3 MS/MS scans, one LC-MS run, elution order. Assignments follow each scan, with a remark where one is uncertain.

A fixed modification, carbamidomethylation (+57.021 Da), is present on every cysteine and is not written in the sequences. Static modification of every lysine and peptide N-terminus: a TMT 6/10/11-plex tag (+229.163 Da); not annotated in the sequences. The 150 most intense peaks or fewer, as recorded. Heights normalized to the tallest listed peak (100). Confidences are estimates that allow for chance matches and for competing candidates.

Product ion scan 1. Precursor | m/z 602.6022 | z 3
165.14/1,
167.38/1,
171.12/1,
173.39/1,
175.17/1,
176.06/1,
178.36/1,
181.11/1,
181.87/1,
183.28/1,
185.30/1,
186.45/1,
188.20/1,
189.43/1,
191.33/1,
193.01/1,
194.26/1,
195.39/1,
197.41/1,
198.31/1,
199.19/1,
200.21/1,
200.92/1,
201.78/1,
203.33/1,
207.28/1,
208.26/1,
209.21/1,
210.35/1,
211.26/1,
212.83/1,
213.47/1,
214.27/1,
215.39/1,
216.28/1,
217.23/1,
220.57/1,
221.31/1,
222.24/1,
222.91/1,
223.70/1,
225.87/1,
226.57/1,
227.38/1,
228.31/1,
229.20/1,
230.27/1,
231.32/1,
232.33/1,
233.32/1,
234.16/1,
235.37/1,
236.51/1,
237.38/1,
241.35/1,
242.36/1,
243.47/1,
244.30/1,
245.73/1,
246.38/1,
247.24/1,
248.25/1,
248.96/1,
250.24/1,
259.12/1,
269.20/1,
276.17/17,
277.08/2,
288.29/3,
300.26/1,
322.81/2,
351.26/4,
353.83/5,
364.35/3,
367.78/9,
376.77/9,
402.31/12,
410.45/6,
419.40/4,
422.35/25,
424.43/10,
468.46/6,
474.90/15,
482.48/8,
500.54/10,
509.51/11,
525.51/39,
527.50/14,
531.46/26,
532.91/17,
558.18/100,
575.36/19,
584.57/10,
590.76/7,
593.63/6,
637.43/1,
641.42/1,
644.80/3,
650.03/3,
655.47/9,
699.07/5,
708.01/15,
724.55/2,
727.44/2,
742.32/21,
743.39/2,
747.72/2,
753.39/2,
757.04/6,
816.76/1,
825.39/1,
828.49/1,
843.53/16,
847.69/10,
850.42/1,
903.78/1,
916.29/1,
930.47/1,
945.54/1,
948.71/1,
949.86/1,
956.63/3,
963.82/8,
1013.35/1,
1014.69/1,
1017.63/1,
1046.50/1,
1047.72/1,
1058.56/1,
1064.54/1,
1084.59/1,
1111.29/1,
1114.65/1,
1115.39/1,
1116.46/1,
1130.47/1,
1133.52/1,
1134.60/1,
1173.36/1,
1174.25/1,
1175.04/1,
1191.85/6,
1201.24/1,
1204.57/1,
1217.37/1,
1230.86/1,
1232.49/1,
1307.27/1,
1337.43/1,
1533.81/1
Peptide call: TAPSS(ph)PLTS(ph)PSDTR
Match probability: 70%
Other contenders: TAPS(ph)SPLTS(ph)PSDTR, 25%
Assigned peaks, taking the likeliest candidate:
276.17	y(2)
288.29	y(5)++
376.77	b(6)-H3PO4++
402.31	b(2)
422.35	y(7)++
482.48	b(7)++
527.50	y(9)++
532.91	b(8)++
575.36	y(5)
655.47	b(5)-H3PO4
742.32	y(6)
743.39	y(6) iso1
757.04	b(12)-H2O++
843.53	y(7)
956.63	y(8)

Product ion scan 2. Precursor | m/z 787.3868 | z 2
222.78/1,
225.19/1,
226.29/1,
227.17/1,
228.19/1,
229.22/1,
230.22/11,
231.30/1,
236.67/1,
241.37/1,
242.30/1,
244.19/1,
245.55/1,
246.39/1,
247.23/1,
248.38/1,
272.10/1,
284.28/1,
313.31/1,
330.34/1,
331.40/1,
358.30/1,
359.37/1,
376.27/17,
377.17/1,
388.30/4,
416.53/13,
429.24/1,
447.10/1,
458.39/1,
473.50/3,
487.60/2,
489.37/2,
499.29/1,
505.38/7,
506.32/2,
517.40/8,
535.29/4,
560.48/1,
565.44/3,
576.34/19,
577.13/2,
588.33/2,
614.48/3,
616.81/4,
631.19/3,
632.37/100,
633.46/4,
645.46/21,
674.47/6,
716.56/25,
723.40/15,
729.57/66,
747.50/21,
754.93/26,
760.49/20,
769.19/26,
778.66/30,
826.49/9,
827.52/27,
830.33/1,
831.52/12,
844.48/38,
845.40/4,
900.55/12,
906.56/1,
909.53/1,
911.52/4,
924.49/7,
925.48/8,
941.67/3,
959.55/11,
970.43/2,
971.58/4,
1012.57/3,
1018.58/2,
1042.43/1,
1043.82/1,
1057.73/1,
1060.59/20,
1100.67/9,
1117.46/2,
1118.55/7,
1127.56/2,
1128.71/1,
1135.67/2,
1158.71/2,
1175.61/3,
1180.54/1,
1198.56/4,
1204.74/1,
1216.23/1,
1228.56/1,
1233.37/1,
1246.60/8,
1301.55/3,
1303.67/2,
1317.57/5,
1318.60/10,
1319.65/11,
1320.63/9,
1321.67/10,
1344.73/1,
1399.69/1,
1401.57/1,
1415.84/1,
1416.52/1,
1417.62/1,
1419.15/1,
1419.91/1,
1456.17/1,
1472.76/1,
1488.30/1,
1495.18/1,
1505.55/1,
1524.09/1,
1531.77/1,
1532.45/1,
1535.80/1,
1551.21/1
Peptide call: WTDQAS(ph)AEK
Match probability: 99%
Assigned peaks:
376.27	y(1)
377.17	y(1) iso1
388.30	a(1)
416.53	b(1)
505.38	y(2)
506.32	y(2) iso1
517.40	b(2)
576.34	y(3)
614.48	b(3)-H2O
632.37	b(3)
633.46	b(3) iso1
645.46	y(4)-H3PO4
716.56	y(5)-H3PO4
760.49	b(4)
778.66	parent-H2O++
831.52	b(5)
844.48	y(6)-H3PO4
845.40	y(6)-H3PO4 iso1
900.55	b(6)-H3PO4
924.49	y(6)-H2O
925.48	y(6)-NH3
959.55	y(7)-H3PO4
971.58	b(7)-H3PO4
1060.59	y(8)-H3PO4
1100.67	b(8)-H3PO4
1198.56	b(8)

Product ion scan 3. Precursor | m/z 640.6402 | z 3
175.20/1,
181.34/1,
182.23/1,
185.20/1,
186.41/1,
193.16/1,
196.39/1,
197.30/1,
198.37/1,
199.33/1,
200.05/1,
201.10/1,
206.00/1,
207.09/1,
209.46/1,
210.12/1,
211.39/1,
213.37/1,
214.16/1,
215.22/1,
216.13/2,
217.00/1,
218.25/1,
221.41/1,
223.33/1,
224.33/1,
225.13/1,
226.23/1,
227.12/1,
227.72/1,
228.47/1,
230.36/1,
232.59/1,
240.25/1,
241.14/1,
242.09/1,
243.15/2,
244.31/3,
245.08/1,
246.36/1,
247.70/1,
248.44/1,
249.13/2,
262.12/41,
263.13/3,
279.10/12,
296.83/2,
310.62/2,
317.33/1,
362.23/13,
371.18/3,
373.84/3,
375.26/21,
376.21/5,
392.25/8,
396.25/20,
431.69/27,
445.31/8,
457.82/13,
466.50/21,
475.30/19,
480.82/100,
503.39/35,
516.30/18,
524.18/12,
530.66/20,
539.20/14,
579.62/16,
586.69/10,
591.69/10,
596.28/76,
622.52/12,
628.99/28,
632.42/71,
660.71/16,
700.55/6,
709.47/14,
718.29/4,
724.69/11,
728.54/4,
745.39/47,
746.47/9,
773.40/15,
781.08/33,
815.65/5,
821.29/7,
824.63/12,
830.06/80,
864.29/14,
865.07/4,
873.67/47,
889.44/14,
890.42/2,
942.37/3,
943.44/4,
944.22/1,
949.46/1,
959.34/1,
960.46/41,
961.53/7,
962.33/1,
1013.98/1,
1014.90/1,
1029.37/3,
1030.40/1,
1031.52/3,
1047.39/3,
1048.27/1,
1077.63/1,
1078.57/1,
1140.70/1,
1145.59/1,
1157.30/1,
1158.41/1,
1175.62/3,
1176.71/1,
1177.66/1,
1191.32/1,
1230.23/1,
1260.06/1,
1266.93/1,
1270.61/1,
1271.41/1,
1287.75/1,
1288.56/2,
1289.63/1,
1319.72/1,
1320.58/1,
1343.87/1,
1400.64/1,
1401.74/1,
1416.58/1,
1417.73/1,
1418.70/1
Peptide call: SYS(ph)AGNASQLEQLSR
Match probability: 55%
Other contenders: S(ph)YSAGNASQLEQLSR, 40%
Assigned peaks, taking the likeliest candidate:
244.31	y(2)-H2O
262.12	y(2)
375.26	y(3)
376.21	y(3) iso1
396.25	b(6)-H3PO4++
431.69	b(7)-H3PO4++
445.31	b(6)++
475.30	b(8)-H3PO4++
480.82	y(8)++ or b(7)++
503.39	y(4)
516.30	y(9)++
524.18	b(8)++
539.20	b(9)-H3PO4++
596.28	b(10)-H3PO4++
632.42	y(5)
660.71	b(11)-H3PO4++
700.55	b(11)-H2O++
709.47	b(11)++
718.29	b(4)
724.69	b(12)-H3PO4++
728.54	y(6)-NH3
745.39	y(6)
746.47	y(6) iso1
773.40	b(12)++
781.08	b(13)-H3PO4++
824.63	b(14)-H3PO4++
830.06	b(13)++
873.67	b(14)++ or y(7)
889.44	b(6)
890.42	b(6) iso1
942.37	b(7)-H2O
943.44	b(7)-NH3
960.46	b(7)
961.53	b(7) iso1
1031.52	y(9)
1047.39	b(8)
1048.27	b(8) iso1
1175.62	b(9)
1176.71	b(9) iso1
1319.72	b(11)-H3PO4
1320.58	b(11)-H3PO4 iso1

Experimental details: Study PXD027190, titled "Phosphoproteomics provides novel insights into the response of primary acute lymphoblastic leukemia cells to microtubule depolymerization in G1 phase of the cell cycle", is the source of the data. Origin (species): Homo sapiens. Sample conditions: strain: ALL-5 primary acute lymphoblastic leukemia cells; material: cells (G1 phase, elutriated); health: acute lymphoblastic leukemia; medium: Iscove's Modified Dulbecco's Medium with supplements; extract: phosphopeptide enriched (TiO2 and Fe-NTA). The protein sample was treated with trypsin for digestion. Instrument for these spectra: Orbitrap Fusion Lumos. The fragment scans are low resolution (about ±0.5 m/z).